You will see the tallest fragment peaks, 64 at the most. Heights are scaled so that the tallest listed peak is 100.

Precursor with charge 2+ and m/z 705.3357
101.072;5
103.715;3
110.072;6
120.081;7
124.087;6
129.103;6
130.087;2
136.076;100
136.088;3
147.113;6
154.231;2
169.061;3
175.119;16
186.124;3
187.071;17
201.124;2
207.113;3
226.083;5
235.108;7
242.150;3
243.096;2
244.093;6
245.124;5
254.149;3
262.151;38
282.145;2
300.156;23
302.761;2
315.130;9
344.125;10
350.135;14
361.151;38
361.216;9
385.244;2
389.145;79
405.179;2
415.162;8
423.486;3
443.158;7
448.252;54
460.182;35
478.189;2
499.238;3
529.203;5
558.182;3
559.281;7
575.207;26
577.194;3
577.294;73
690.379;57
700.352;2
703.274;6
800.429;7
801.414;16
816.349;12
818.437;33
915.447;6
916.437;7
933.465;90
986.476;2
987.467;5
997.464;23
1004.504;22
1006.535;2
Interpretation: QNYADQLESVSR
P(correct): 99%
Calculated monoisotopic mass: 1408.6583 Da
Precursor mass error: -1.0 ppm
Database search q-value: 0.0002
Protein match: Fat-body protein 1 (Fbp1, Q04691)
Precursor neutral mass: 1408.657 Da
Residues the ladder does not order: Q1-Y3
Ion assignments: 101.072 (a1), 136.076 (immonium Y), 175.119 (y1), 187.071 (internal AD), 207.113 (internal YA-CO), 226.083 (b2-NH3), 235.108 (internal YA), 242.150 (internal QL), 244.093 (internal DQ), 245.124 (y2-NH3), 262.151 (y2), 315.130 (internal ADQ), 350.135 (internal YAD), 361.216 (y3), 389.145 (b3-NH3), 448.252 (y4), 460.182 (b4-NH3), 559.281 (y5-H2O), 575.207 (b5-NH3), 577.294 (y5), 690.379 (y6), 703.274 (b6-NH3), 800.429 (y7-H2O), 801.414 (y7-NH3), 816.349 (b7-NH3), 818.437 (y7), 915.447 (y8-H2O), 916.437 (y8-NH3), 933.465 (y8), 987.467 (y9-NH3), 1004.504 (y9)

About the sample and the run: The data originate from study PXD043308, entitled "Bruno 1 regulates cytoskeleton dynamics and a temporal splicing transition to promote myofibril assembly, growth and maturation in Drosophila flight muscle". Material from Drosophila melanogaster was analysed. Sample details: material: flight muscle. Digestion of the proteins employed trypsin. Measured on Q Exactive HF (HCD).